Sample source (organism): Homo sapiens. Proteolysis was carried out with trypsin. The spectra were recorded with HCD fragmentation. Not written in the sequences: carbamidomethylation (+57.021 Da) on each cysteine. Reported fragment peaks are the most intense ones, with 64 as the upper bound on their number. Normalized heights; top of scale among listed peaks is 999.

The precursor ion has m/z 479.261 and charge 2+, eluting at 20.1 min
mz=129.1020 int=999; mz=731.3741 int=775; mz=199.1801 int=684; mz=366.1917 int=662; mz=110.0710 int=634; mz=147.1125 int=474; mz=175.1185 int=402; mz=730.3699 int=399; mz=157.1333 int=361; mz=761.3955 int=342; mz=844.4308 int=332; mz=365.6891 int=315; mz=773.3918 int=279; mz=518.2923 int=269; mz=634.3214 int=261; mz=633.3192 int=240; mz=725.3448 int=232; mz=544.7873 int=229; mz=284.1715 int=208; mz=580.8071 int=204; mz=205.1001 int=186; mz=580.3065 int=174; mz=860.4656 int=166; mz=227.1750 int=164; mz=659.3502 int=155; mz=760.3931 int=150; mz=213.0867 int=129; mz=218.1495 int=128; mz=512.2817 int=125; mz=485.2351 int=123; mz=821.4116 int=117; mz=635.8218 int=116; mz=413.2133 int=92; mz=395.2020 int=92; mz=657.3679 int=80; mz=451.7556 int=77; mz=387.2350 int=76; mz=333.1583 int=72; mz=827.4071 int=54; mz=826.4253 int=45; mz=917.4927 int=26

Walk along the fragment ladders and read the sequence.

In neutral form, the 2+ precursor at m/z 479.261 has a mass of 956.507 Da.

The y ladder begins at 19.018 (water plus a proton) and is read from the C-terminus:
y1 147.1125: +128.0947 = K
y2 284.1715: +137.0590 = H
y3 413.2133: +129.0418 = E
y4 512.2817: +99.0684 = V
y5 659.3502: +147.0685 = F
y6 773.3918: +114.0416 = N
y7 844.4308: +71.0390 = A
From the last y ion up to MH+: 113.08 = L/I

Peptide match IANFVEHK; calc. mass 956.508 Da. These steps cannot tell L from I.

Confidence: firm
Assigned peaks: 129.10 is y1-H2O, 110.07 is Imm-H, 147.11 is y1, 157.13 is a2, 844.43 is y7, 773.39 is y6, 284.17 is y2, 659.35 is y5, 512.28 is y4, 413.21 is y3, 395.20 is y3-H2O, 827.41 is y7-NH3, 826.43 is y7-H2O